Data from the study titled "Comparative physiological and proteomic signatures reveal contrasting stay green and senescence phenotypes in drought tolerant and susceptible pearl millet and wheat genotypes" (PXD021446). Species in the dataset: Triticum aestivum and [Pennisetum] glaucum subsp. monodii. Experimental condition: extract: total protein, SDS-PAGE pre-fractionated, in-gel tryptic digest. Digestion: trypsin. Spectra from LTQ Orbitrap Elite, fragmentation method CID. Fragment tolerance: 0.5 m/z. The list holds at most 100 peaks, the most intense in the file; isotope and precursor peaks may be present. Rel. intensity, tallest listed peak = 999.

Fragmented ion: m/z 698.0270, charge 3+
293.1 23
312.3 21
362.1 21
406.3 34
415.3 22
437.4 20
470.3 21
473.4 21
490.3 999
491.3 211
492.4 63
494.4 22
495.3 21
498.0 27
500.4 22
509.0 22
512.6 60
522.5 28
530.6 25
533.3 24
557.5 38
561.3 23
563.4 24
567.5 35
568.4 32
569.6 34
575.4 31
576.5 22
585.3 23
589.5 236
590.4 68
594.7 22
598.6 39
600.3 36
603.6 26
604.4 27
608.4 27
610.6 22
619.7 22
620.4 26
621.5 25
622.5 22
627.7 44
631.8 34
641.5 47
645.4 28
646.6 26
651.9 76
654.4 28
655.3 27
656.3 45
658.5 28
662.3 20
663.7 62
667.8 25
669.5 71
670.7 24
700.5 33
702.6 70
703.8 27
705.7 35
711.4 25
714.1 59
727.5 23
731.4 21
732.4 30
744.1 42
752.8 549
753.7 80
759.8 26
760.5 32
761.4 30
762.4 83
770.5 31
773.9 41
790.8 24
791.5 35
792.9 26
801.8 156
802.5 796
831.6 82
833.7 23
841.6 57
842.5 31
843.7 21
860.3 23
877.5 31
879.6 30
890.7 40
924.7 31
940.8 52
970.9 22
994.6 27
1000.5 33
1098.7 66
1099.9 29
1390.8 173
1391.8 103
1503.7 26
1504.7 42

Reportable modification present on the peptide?
No modifications to list.

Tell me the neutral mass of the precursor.
2091.059 Da; that is (m/z − 1.00728) times 3.

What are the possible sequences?
VLVSLEEAGAEYELVPMSR, 0.99

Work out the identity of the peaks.
490.3 is y4, 589.5 is y5, 702.6 is y6, 831.6 is y7, 994.6 is y8, 312.3 is b3, 512.6 is b5, 641.5 is b6, 1098.7 is b11, 1390.8 is b13, 752.8 is b14^2+, 801.8 is b15^2+, 491.3 is y4 isotope, 590.4 is y5 isotope, 1391.8 is b13 isotope

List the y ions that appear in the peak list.
y4, y5, y6, y7 and y8.

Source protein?
glutathione transferase (LOC100037646, A0A3B6LFQ7, Triticum aestivum), residues 18 to 36.